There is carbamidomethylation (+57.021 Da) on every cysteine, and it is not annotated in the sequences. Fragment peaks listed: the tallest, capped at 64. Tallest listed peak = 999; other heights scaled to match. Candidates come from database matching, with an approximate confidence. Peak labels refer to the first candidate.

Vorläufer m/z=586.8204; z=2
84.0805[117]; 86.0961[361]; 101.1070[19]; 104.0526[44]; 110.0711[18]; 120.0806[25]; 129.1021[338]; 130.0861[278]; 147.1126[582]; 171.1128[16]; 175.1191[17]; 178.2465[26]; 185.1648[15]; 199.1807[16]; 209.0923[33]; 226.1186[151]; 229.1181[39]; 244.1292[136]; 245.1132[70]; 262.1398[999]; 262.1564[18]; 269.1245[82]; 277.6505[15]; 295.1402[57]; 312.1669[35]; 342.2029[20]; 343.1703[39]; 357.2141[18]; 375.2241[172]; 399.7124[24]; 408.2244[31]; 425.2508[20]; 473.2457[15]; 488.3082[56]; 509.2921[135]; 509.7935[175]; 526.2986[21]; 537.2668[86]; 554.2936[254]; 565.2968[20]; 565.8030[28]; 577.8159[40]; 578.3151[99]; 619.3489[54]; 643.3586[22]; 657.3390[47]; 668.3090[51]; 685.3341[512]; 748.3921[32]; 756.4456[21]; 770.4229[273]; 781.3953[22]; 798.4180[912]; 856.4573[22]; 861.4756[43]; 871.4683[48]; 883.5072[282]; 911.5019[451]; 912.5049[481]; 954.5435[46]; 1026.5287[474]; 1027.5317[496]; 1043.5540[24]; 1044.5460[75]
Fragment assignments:
147.1126,y1 +K
262.1398,y2 +D
375.2241,y3 +I
488.3082,y4 +L
619.3489,y5 +M
748.3921,y6 +E
861.4756,y7 +I
509.2921,y8 2+ +R
312.1669,b2 +[Delta:H(2)C(2)]-ER
425.2508,b3 +I
554.2936,b4 +E
277.6505,b4 2+
685.3341,b5 +M
343.1703,b5 2+
798.4180,b6 +L
399.7124,b6 2+
911.5019,b7 +I
1026.5287,b8 +D
129.1021,y1-H2O
130.0861,y1-NH3
244.1292,y2-H2O
245.1132,y2-NH3
357.2141,y3-H2O
295.1402,b2-NH3
408.2244,b3-NH3
537.2668,b4-NH3
668.3090,b5-NH3
781.3953,b6-NH3
526.2986,a4
657.3390,a5
770.4229,a6
883.5072,a7
577.8159,p-H2O 2+
229.1181,int(ID)
342.2029,int(LID)
473.2457,int(MLID)
84.0805,Imm-K-NH3
86.0961,Imm-L/I
101.1070,Imm-K
104.0526,Imm-M
912.5049,b7 iso1
1027.5317,b8 iso1
Putative peptide: [Delta:H(2)C(2)]-ERIEMLIDK (moderate)

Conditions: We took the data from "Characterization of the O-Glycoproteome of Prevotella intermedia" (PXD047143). Source organism: Prevotella intermedia ATCC 25611 = DSM 20706. Experimental condition: strain: ATCC 25611. Cleavage enzyme: trypsin. Spectra from Orbitrap Fusion Lumos, fragmentation method HCD.